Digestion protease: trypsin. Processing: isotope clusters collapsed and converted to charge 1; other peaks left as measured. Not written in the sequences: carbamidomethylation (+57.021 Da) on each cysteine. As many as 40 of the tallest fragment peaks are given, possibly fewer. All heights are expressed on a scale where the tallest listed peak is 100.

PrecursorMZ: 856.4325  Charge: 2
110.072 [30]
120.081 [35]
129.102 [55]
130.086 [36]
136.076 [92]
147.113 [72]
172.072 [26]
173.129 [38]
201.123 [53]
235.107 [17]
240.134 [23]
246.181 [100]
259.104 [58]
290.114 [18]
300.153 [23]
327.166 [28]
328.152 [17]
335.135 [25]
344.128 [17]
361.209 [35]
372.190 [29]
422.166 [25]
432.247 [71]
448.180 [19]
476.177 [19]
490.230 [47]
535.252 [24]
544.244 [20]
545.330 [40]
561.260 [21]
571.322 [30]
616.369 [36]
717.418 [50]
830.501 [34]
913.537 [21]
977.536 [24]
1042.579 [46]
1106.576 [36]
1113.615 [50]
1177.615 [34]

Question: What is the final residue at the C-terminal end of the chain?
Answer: K, that is, lysine.

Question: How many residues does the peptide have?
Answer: 16 amino acid residues.

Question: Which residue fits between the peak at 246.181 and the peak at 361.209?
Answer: Observed difference: 115.028. Matching residue: aspartate (D). Residue mass: 115.027.

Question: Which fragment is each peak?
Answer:
m/z 129.102: y1-H2O
m/z 130.086: y1-NH3
m/z 136.076: Y immonium
m/z 147.113: y1
m/z 172.072: GN internal
m/z 173.129: a2
m/z 201.123: b2
m/z 235.107: YA internal
m/z 240.134: b3-H2O
m/z 246.181: y2
m/z 259.104: SGN internal
m/z 300.153: IAD internal
m/z 335.135: GNY internal
m/z 361.209: y3
m/z 372.190: b4
m/z 422.166: SGNY internal
m/z 432.247: y4
m/z 535.252: b5
m/z 545.330: y5
m/z 616.369: y6
m/z 717.418: y7
m/z 830.501: y8
m/z 913.537: y9-CH4SO
m/z 977.536: y9
m/z 1042.579: y10-CH4SO
m/z 1106.576: y10
m/z 1113.615: y11-CH4SO
m/z 1177.615: y11

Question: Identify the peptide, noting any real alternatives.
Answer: {"LSGNYAEM(+15.99)LTAIADVK": "99%"}

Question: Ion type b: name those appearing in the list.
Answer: b2, b4 and b5.